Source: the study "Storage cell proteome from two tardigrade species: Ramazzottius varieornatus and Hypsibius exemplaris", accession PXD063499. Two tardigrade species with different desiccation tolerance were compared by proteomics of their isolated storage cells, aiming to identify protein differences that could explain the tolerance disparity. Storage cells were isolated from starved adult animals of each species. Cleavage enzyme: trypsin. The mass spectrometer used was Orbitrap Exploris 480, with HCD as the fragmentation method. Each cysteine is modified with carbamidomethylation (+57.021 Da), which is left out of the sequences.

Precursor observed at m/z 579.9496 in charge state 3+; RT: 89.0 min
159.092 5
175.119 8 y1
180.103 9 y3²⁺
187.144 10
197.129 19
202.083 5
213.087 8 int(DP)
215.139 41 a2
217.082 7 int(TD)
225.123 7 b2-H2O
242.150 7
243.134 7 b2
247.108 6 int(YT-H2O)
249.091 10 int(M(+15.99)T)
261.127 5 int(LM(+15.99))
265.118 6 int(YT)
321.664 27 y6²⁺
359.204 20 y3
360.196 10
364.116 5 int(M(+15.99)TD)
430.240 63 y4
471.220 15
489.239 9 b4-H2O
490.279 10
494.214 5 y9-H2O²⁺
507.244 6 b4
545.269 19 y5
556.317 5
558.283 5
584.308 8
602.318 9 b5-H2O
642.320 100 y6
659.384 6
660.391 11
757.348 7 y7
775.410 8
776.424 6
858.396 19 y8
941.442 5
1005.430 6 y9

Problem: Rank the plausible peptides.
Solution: ELYTLLM(+15.99)TDPDAPSR
Chance of being right: 99%

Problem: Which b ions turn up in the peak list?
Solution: b2 and b4.

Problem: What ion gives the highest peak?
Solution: The peak at m/z 642.320 belongs to y6, i.e. the last 6 residues (PDAPSR), charge 1+.

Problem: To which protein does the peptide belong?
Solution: Uncharacterized protein (RvY_08691-1, A0A1D1V6R2, Ramazzottius varieornatus), residues 90 to 104.

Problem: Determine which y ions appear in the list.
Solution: y1, y3, y4, y5, y6, y7, y8 and y9.